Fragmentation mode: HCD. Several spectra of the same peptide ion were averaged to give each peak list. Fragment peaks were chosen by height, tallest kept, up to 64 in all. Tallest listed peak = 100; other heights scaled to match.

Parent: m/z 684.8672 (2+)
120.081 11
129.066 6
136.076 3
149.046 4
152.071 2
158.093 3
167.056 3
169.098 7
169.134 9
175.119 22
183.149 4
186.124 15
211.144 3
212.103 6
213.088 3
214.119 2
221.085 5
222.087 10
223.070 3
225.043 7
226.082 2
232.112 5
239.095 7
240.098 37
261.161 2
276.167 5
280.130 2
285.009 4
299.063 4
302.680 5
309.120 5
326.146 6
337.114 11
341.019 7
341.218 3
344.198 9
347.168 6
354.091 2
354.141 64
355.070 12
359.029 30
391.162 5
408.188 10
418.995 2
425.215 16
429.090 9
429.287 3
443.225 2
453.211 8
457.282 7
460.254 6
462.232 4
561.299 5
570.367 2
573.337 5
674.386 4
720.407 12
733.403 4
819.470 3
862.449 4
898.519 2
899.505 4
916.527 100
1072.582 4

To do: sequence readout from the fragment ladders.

With a charge of 2+, the precursor at m/z 684.8672 amounts to 1367.720 Da as a neutral molecule.

y series | from C-terminus | start H2O + H+ (19.018):
y1 175.119: +156.101 = R
y3 347.168: +172.049 = a mass that would fit D + G
y4 460.254: +113.086 = L/I
y5 573.337: +113.083 = L/I
y6 720.407: +147.070 = F
y7 819.470: +99.063 = V
y8 916.527: +97.057 = P
How far from the last y ion to MH+? 452.20 = residues left unassigned

Beginning at a proton (1.007), read the b ions from the N-terminus:
b ion 240.098: +239.091 = residues left unassigned
b ion 354.141: +114.043 = N
b ion 453.211: +99.070 = V

The steps fix {239.091}NVPVFLL{172.049}R, where a mass stands for residues that they leave open. L stands for leucine or isoleucine, which have the same mass.

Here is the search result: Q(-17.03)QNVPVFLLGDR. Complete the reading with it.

239.091 = Q(-17.03)Q (calculated 239.091)
172.049 = GD (calculated 172.048)
The peptide's calculated mass is 1367.720 Da.

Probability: 0.99
Assigned peaks: y8 916.527; b3 354.141; b2 240.098; y1 175.119; a4 425.215; internal-NV-CO 186.124; y6 720.407; Imm-F 120.081; b3-NH3 337.114; b2-H2O 222.087; internal-PVF 344.198; b4 453.211; internal-PVFL 457.282; y4 460.254; a2 212.103; y3 347.168; a3 326.146; y5 573.337; y8-NH3 899.505; y7 819.470; b2-NH3 223.070; y1-NH3 158.093; y4-NH3 443.225; internal-PVFLL 570.367; internal-NV 214.119; y8-H2O 898.519; internal-FL 261.161